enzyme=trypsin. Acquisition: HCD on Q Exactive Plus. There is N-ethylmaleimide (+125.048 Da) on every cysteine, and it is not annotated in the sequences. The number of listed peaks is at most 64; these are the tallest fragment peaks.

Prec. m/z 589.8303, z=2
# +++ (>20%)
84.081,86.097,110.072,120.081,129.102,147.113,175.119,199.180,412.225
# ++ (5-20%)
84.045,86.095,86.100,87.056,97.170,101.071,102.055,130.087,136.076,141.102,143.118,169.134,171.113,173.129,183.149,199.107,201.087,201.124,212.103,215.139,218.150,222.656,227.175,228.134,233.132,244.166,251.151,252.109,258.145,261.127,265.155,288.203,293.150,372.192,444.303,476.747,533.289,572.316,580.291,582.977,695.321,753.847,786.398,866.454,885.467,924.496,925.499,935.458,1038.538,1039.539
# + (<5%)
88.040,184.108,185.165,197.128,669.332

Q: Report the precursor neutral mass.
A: From (m/z − 1.00728) × 2 we get 1177.646 Da.

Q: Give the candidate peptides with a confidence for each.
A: LLEYTDRIR (98%)

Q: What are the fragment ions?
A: y1 (175.12); y2 (288.20); y3 (444.30); y6++ (412.23); y7++ (476.75); y8++ (533.29); b2 (227.18); y7-NH3 (935.46); a2 (199.18); E-H2O immonium (84.05); L/I immonium (86.10); D immonium (88.04); E immonium (102.06); Y immonium (136.08)

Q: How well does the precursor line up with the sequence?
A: The calculated value is m/z 589.8300, and the resulting error is +0.4 ppm.

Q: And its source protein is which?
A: Mushroom body defect, isoform H (mud, Q8IR55), residues 346 to 354.

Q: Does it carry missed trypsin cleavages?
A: 1, namely after R7.